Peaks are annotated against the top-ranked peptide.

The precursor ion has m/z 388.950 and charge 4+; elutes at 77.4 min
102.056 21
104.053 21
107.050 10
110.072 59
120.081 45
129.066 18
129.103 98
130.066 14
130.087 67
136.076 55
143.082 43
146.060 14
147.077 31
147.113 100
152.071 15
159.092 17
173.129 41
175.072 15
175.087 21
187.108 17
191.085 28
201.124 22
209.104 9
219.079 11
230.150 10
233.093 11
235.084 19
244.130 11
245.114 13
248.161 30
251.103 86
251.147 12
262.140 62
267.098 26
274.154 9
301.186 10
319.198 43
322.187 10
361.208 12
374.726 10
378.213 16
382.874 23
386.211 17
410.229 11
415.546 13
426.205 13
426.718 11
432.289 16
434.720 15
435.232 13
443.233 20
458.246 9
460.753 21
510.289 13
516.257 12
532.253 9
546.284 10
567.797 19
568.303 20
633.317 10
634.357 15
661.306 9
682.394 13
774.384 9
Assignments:
147.113 → y1 +K
262.140 → y2 +N[+0.9840]
361.208 → y3 +V
682.394 → y6 +AHL
410.229 → y7 2+ +H
460.753 → y8 2+ +T
510.289 → y9 2+ +V
567.797 → y10 2+ +D
633.317 → y11 2+ +M
201.124 → b2 +LS
129.103 → y1-H2O
130.087 → y1-NH3
244.130 → y2-H2O
245.114 → y2-NH3
173.129 → a2
322.187 → int AHL
104.053 → imm(M)
110.072 → imm(H)
568.303 → y10 2+ M+1
Candidate peptides: {"LSSMDVTHAHLVN[+0.9840]K": "near certain, 99%"}
Mods: deamidation on N13 | Explained intensity: 41% | Cleavages seen: 10 of 13 | Source protein: Glycine N-acyltransferase (GLYAT, Q6IB77) | Position in protein: 170-183 | Neutral mass: 1551.771 Da

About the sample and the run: Organism(s): Homo sapiens. The sample: method: Q Exactive, LC-MS/MS. Digestion of the proteins employed trypsin. These are HCD spectra.